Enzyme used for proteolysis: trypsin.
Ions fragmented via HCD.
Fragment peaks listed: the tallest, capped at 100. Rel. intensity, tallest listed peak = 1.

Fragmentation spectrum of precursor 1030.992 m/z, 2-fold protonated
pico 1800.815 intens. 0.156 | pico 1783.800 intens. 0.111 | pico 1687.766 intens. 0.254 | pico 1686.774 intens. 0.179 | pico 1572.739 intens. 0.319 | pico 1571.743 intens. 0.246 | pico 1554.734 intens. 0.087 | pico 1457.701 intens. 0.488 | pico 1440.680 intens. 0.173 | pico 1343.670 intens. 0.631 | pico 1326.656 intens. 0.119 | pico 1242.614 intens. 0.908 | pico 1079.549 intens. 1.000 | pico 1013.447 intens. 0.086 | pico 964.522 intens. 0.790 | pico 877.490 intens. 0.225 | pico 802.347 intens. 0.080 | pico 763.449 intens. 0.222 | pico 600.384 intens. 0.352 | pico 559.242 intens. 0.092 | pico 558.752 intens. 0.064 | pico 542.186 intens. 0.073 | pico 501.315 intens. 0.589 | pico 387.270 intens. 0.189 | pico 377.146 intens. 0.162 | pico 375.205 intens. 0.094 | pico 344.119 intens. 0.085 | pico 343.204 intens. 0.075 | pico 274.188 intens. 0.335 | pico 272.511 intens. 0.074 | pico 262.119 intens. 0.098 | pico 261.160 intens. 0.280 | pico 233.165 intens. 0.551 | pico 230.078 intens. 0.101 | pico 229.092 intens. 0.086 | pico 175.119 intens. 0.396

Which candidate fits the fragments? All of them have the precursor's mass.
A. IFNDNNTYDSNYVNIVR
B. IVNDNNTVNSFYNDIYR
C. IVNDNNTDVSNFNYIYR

A = IFNDNNTYDSNYVNIVR. b and y ions matched to peaks: 17 for A, 1 for B and 1 for C.

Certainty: 99%
Identified fragments: 175.119 [y1], 229.092 [internal NN], 230.078 [internal ND], 233.165 [a2], 261.160 [b2], 262.119 [internal FN], 274.188 [y2], 344.119 [internal NDN], 375.205 [b3], 377.146 [internal FND], 387.270 [y3], 501.315 [y4], 600.384 [y5], 763.449 [y6], 877.490 [y7], 964.522 [y8], 1079.549 [y9], 1242.614 [y10], 1343.670 [y11], 1440.680 [y12-17], 1457.701 [y12], 1571.743 [y13], 1572.739 [y13 iso1], 1686.774 [y14], 1687.766 [y14 iso1], 1783.800 [y15-17], 1800.815 [y15]